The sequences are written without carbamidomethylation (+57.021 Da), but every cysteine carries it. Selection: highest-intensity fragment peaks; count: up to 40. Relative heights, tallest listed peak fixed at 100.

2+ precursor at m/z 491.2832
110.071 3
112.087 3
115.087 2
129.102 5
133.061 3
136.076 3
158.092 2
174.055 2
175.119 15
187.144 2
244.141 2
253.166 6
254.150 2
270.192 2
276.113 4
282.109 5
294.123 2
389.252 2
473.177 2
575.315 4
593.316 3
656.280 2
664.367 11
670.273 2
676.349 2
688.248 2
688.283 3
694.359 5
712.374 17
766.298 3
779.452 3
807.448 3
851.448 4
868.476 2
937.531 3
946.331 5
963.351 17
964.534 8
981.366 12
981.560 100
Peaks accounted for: {"imm H": 110.071, "imm R-NH3": 112.087, "y1-NH3": 158.092, "y1": 175.119, "b2-NH3": 253.166, "b2": 270.192, "y3": 389.252, "y5": 575.315, "b5": 593.316, "b6-H2O": 676.349, "b6": 694.359, "y6": 712.374, "a7": 779.452, "b7": 807.448, "y7-NH3": 851.448, "y7": 868.476, "precursor": 981.560}
Best match: IRHGETLR
ID confidence: 99%
Close rivals: none found
Elemental formula: C41H72N16O12; Monoisotopic mass: 980.5516 Da; Share of listed intensity explained: 64%; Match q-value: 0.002; Precursor neutral mass: 980.552 Da; Residues the ladder does not order: G4-E5

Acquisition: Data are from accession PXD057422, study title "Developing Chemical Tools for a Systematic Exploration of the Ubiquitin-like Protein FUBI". The biological source of the sample is Homo sapiens. Sample details: strain: HEK293T; material: cell lysate pulldown; extract: neutravidin affinity pulldown. The protein sample was treated with trypsin for digestion. Analysis was carried out on Orbitrap Exploris 480. The software merged each recognised isotope cluster into one peak at charge 1.